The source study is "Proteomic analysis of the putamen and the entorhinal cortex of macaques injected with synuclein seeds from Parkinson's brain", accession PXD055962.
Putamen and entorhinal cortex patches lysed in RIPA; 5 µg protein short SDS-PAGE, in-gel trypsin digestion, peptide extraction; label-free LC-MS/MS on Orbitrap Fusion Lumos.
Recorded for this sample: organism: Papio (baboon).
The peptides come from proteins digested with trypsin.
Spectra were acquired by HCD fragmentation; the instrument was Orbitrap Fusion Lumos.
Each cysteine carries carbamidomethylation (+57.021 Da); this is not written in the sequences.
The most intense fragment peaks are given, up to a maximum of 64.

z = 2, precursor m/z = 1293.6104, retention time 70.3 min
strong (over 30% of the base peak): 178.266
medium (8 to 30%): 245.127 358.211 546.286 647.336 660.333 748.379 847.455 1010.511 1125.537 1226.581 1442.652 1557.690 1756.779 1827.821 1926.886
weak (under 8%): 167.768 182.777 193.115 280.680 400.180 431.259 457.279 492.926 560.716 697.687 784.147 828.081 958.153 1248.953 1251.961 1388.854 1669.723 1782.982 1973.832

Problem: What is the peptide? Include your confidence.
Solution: TSNPFLVAAQDSETDYVTTDNLGK, 99%

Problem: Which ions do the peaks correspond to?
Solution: 431.259 y4, 546.286 y5, 647.336 y6, 748.379 y7, 847.455 y8, 1010.511 y9, 1125.537 y10, 1226.581 y11, 1442.652 y13, 1557.690 y14, 1756.779 y16, 1827.821 y17, 1926.886 y18, 400.180 b4, 660.333 b6, 245.127 internal-PF, 358.211 internal-PFL, 457.279 internal-PFLV

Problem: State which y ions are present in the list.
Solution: y4, y5, y6, y7, y8, y9, y10, y11, y13, y14, y16, y17 and y18.

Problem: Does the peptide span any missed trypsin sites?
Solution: Missed cleavages: none.

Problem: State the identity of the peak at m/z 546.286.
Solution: m/z 546.286 represents y5, namely the last 5 residues (DNLGK), charge 1+.

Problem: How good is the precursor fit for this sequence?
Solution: The mass error is -2.7 ppm, as the calculated m/z is 1293.6139.